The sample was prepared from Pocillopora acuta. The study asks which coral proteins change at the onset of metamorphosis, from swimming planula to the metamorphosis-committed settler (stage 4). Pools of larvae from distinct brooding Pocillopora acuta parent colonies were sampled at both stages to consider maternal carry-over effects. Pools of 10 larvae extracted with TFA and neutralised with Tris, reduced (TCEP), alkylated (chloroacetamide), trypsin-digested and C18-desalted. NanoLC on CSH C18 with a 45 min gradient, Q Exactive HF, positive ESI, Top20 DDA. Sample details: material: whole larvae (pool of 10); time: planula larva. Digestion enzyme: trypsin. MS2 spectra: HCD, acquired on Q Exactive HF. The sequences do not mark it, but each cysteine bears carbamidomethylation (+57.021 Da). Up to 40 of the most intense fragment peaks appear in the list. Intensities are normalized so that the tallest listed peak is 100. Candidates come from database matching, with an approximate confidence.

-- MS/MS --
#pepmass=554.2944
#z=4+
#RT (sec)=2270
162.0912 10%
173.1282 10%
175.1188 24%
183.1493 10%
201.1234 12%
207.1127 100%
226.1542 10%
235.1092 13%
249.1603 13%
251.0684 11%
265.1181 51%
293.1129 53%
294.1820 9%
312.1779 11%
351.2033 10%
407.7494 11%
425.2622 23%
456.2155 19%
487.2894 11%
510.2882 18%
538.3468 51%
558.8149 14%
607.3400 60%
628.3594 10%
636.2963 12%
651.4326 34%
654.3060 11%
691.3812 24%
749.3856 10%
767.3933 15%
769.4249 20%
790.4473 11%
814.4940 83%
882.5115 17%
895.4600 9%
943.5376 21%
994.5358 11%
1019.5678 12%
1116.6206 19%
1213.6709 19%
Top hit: SFPKDDPTLPPHLTAFVGFK - 90%
Modifications: none | Calculated mass: 2213.1521 Da | Precursor mass error: -1.6 ppm | Share of listed intensity explained: 36% | Bonds covered: 8 of 19 | From protein: 60S ribosomal protein L3 (pdam_00011824, A0A3M6TAM5) | Order not shown by the fragments: S1-F2, P3-L9, T14-V17, F19-K20
Interpreted peaks:
m/z 207.1127: a2+
m/z 235.1092: b2+
m/z 294.1820: y2+
m/z 351.2033: y3+
m/z 510.2882: y9++
m/z 558.8149: y10++
m/z 607.3400: y11++
m/z 654.3060: int. PKDDPT
m/z 769.4249: y7+
m/z 882.5115: y8+
m/z 1019.5678: y9+
m/z 1116.6206: y10+
m/z 1213.6709: y11+